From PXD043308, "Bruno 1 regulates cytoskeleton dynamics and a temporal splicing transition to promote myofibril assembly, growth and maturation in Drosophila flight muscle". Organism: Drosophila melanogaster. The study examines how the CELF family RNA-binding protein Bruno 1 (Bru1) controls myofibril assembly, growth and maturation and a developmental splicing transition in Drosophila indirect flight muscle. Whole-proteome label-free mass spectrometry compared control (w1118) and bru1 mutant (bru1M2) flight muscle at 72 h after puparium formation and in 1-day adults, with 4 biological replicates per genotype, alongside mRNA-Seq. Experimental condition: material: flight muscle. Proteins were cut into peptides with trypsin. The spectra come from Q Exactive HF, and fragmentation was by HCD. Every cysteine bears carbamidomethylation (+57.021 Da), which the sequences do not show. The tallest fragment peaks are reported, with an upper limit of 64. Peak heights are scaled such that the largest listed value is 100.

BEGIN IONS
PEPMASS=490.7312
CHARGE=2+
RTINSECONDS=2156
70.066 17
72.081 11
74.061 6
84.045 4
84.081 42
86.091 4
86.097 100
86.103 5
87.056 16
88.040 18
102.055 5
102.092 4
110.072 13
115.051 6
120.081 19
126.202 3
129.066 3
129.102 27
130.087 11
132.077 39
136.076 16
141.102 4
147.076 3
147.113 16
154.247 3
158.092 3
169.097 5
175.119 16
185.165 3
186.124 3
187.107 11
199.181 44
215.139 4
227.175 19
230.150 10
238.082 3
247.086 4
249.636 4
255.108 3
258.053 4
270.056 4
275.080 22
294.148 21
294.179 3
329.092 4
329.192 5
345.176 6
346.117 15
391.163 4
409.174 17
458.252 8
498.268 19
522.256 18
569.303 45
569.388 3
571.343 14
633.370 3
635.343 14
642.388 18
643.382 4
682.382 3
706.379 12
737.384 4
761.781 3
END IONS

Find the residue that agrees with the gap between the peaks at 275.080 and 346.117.
The separation is 71.037, consistent with alanine (A) at residue mass 71.037.

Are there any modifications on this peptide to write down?
Yes. On the peptide: oxidation on M7.

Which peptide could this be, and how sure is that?
NCALIDM[Oxidation]K
Estimated confidence: 99%

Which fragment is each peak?
147.113 is y1 | 294.148 is y2 | 409.174 is y3 | 522.256 is y4 | 635.343 is y5 | 706.379 is y6 | 275.080 is b2 | 346.117 is b3 | 129.102 is y1-H2O | 130.087 is y1-NH3 | 230.150 is y2-CH4SO | 391.163 is y3-H2O | 571.343 is y5-CH4SO | 345.176 is y6-NH3++ | 258.053 is b2-NH3 | 329.092 is b3-NH3 | 87.056 is a1 | 247.086 is a2 | 84.081 is imm(K-NH3) | 86.097 is imm(L/I) | 88.040 is imm(D)

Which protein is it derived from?
Bifunctional phosphoribosylaminoimidazole carboxylase/phosphoribosylaminoimidazole succinocarboxamide synthetase (Paics, Q9I7S8), residues 189 to 196.

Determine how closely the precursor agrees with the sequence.
From the calculated m/z, 490.7306, an error of +1.2 ppm follows.